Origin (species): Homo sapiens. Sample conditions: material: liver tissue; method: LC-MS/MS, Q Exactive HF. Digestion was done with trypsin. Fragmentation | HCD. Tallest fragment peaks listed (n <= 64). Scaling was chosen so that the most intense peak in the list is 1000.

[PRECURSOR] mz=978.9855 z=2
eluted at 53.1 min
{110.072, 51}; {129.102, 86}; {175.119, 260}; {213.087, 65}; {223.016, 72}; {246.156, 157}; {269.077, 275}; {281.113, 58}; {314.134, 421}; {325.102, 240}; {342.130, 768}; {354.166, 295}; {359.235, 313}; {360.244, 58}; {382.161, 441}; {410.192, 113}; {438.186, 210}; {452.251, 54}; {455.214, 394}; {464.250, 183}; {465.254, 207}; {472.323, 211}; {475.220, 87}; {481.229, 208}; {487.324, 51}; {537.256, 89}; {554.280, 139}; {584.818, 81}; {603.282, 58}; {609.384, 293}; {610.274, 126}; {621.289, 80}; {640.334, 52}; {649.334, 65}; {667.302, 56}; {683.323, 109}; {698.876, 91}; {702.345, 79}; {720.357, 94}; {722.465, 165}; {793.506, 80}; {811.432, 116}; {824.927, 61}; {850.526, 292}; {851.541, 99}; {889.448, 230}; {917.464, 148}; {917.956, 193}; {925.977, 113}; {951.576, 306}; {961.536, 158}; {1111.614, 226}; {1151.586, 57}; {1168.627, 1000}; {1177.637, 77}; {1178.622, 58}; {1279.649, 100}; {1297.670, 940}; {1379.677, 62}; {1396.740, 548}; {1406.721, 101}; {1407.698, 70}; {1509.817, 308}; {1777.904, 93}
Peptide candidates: {"[+42.0106]-M[+15.9949]EEIVEGC[+57.0215]TGALHILAR": 0.90}
Modifications: acetylation on the N-terminus, oxidation on M1 and carbamidomethylation on C8
Elemental formula: C82H137N23O28S2
Matched intensity: 46%
Backbone bonds with an ion: 14 of 16
Neutral mass: 1955.956 Da
Peaks accounted for: 110.072 = H immonium, 175.119 = y1, 246.156 = y2, 359.235 = y3, 472.323 = y4, 584.818 = y11++, 609.384 = y5, 640.334 = y12-H2O++, 649.334 = y12++, 698.876 = y13++, 722.465 = y6, 793.506 = y7, 811.432 = y15-NH3++, 850.526 = y8, 951.576 = y9, 1111.614 = y10, 1151.586 = y11-NH3, 1168.627 = y11, 1279.649 = y12-H2O, 1297.670 = y12, 1396.740 = y13, 1509.817 = y14